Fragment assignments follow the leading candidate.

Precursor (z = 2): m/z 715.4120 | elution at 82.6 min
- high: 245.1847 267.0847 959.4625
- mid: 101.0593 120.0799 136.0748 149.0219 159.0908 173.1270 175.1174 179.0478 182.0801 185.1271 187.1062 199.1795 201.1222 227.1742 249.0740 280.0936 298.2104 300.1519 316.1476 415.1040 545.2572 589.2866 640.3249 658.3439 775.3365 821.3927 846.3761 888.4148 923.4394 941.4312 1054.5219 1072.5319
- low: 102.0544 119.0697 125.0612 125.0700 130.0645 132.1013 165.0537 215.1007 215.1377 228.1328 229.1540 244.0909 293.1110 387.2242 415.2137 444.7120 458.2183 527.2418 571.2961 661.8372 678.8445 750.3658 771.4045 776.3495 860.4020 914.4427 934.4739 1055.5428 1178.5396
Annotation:
| m/z | ion |
|---|---|
| 132.1013 | y1 |
| 245.1847 | y2 |
| 201.1222 | b2 |
| 316.1476 | b3 |
| 415.2137 | b4 |
| 589.2866 | b6 |
| 775.3365 | b8 |
| 888.4148 | b9 |
| 959.4625 | b10 |
| 1072.5319 | b11 |
| 227.1742 | y2-18 |
| 1054.5219 | b11-18 |
| 173.1270 | a2 |
| 387.2242 | a4 |
| 298.2104 | int(LAL) |
| 300.1519 | int(GEL) |
| 102.0544 | immonium E |
Rank 1: LSDVSSGELALIIL
Probability: 99%
Elemental formula: C64H112N14O22 | Theoretical neutral mass: 1428.8076 Da | Mass error: +1.3 ppm | Intensity explained: 30% | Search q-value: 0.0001 | Protein: Transcobalamin-1 (TCN1, P20061) | Neutral mass: 1428.809 Da | Peptide ends: one end was not made by the enzyme | Residues the ladder does not order: L1-S2, G7-E8

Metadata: The sample was taken from Homo sapiens. Sample details: material: saliva. Proteins were cut into peptides with trypsin. Note that the data were acquired on Q Exactive with HCD fragmentation.